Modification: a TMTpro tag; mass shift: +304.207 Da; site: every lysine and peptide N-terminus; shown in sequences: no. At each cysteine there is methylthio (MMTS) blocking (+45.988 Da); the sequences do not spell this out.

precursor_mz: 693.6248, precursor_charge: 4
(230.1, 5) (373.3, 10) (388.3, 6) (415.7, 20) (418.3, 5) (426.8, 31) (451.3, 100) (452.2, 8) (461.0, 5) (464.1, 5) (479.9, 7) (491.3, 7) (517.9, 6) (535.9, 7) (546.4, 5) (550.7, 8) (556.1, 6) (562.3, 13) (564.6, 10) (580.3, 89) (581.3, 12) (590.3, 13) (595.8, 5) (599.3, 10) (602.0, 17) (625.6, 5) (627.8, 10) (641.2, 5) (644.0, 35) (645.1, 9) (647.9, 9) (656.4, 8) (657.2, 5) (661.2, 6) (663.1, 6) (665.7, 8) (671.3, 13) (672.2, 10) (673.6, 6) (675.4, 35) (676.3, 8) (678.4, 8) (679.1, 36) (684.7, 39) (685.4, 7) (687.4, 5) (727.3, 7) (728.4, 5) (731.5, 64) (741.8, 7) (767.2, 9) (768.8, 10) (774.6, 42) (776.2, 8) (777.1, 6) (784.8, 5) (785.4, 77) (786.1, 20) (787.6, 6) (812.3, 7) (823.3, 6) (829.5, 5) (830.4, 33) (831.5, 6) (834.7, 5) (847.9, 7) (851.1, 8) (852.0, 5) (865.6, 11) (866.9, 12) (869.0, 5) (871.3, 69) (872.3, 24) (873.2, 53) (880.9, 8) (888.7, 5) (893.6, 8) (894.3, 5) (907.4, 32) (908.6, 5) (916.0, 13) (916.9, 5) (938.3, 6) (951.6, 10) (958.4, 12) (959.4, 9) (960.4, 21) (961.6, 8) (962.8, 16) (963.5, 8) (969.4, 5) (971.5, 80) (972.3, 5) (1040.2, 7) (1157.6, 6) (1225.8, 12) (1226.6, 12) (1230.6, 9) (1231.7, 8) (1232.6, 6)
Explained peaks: y1 +K 451.3 | y2 +E 580.3 | y4 +HL 830.4 | y4^2+ 415.7 | y5 +Q 958.4 | y7^2+ +PF 602.0 | y15^2+ 960.4 | y16^3+ +D 679.1 | b2^2+ +KD 426.8 | b5^2+ +EES 599.3 | b6^2+ +G 627.8 | b8^2+ +GG 684.7 | b10^2+ +SN 785.4 | b12^2+ +PF 907.4 | b13^2+ +Q 971.5 | b14^2+ +H 1040.2 | b16^3+ +LE 774.6 | y2-H2O 562.3 | y15-H2O^2+ 951.6 | a6 1226.6 | y1 M+1 452.2 | y2 M+1 581.3 | y5 M+1 959.4
Putative IDs:
* KDEESGGGSNPFQHLEK (prob. 0.99)
Molecular formula: C102[13C]21H194N26[15N]6O39; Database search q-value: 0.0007; Residues the ladder does not order: E3-S5, S9-N10, P11-F12

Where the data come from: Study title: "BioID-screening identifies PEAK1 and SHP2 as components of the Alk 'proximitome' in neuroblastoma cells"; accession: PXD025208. The sample derives from Homo sapiens. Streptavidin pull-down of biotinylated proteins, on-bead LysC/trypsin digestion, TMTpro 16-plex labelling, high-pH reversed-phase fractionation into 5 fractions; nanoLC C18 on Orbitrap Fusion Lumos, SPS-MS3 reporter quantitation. Sample conditions: strain: neuroblastoma cell line expressing inducible ALK-BirA*; material: cells; extract: streptavidin pull-down of biotinylated proteins. Proteins were cut into peptides with trypsin. Instrument and fragmentation method: Orbitrap Fusion Lumos, CID. Fragment m/z values are accurate only to about 0.5.